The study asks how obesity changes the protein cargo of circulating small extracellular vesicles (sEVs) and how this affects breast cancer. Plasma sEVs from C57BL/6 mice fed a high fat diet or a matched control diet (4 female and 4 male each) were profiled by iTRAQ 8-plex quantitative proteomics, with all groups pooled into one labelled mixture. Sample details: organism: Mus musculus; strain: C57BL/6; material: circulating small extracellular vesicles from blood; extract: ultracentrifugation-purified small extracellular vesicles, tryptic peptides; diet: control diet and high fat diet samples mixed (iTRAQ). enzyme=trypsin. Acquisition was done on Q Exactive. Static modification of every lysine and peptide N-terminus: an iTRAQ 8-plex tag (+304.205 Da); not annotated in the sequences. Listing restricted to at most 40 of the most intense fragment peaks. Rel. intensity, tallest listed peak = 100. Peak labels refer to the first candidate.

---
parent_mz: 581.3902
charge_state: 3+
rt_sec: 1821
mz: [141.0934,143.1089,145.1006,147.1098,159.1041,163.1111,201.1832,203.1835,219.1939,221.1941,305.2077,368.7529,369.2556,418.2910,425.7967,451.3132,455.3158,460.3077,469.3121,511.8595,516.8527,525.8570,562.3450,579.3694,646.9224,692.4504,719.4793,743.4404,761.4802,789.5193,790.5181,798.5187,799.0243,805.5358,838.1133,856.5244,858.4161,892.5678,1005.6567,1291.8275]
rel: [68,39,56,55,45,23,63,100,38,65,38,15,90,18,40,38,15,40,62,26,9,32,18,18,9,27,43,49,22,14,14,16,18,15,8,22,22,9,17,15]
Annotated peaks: 451.3132 -> y1, 579.3694 -> y2, 692.4504 -> y3, 805.5358 -> y4, 892.5678 -> y5, 1005.6567 -> y6, 369.2556 -> b1^2, 425.7967 -> b2^2, 469.3121 -> b3^2, 525.8570 -> b4^2, 562.3450 -> y2-NH3, 460.3077 -> b3-H2O^2, 516.8527 -> b4-H2O^2, 305.2077 -> cleaved tag
Leading candidate: KLSLLQK
P(correct): 0.99
Other contenders: none
Mods: only the fixed ones
Chemical formula: C59[13C]21H144N19[15N]3O19
Monoisotopic mass: 1741.1594 Da
Error: -6.1 ppm
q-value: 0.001
Neutral mass: 1741.149 Da
Order taken from the database: none